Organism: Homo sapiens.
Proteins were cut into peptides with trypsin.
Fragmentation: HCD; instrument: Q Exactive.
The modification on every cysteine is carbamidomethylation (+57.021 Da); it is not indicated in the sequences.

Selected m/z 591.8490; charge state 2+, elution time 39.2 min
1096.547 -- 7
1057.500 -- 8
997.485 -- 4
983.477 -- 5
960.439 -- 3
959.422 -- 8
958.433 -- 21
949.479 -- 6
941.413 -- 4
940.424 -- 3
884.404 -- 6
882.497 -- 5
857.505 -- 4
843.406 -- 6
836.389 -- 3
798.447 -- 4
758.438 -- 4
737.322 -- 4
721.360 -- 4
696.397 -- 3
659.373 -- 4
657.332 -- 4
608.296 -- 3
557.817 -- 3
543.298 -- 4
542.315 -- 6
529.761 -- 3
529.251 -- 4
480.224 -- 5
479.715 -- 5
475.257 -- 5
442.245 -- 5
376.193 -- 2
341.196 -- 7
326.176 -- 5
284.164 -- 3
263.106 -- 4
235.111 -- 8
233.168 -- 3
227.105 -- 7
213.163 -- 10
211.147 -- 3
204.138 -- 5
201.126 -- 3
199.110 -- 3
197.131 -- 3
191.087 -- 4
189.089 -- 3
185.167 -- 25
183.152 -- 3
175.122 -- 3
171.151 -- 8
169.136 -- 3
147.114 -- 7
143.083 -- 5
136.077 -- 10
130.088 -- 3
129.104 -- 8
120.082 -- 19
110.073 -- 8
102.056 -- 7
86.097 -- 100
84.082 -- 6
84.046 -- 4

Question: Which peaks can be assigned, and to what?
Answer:
y1 147.114
y5 475.257
y7 659.373
y8 758.438
y9 857.505
y11^2+ 542.315
b2 197.131
b3 326.176
y1-H2O 129.104
y1-NH3 130.088
a2 169.136
immonium E-H2O 84.046
immonium K-NH3 84.082
immonium L/I 86.097
immonium E 102.056

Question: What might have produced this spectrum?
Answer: {"VPEVVALGAAEK": "confident"}

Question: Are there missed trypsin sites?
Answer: None.

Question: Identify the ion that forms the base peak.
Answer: What appears at m/z 86.097 is immonium L/I, namely the immonium ion of leucine or isoleucine.